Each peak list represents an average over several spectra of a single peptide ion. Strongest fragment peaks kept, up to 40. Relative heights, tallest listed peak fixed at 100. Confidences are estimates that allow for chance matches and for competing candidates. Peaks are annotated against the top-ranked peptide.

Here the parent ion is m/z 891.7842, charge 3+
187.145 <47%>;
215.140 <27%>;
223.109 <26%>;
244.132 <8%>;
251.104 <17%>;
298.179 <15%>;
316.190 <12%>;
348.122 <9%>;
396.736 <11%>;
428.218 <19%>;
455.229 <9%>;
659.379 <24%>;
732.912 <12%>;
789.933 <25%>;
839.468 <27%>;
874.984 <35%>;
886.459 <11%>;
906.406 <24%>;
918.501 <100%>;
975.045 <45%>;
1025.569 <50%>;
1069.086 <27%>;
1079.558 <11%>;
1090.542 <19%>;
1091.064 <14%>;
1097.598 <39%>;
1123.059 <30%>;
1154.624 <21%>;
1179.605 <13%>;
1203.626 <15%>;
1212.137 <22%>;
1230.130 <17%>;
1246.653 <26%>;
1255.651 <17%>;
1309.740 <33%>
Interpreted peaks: 396.74 [y7++], 659.38 [y12++], 732.91 [y13++], 789.93 [y14++], 839.47 [y15++], 874.98 [y16++], 918.50 [y17++], 975.05 [y18++], 1025.57 [y19++], 1069.09 [y20++], 1097.60 [y21++], 1154.62 [y22++], 1212.14 [y23++], 1255.65 [y24++], 251.10 [b2], 1246.65 [y24-H2O++], 348.12 [b3-H2O], 223.11 [a2], 187.15 [internal-TL-CO], 215.14 [internal-TL], 298.18 [internal-SLP]
Assignment: YSDNGSTLSAVNFPEVSLPLHGGRR
ID confidence: very high, 99%
Modified residues: none
Chemical formula: C116H181N35O38
Monoisotopic mass: 2672.3307 Da
Protein: D-3-phosphoglycerate dehydrogenase (serA, P0A9T0)
Residues: 315-339

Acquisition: This one is from Escherichia coli. Ion dissociation was performed by HCD.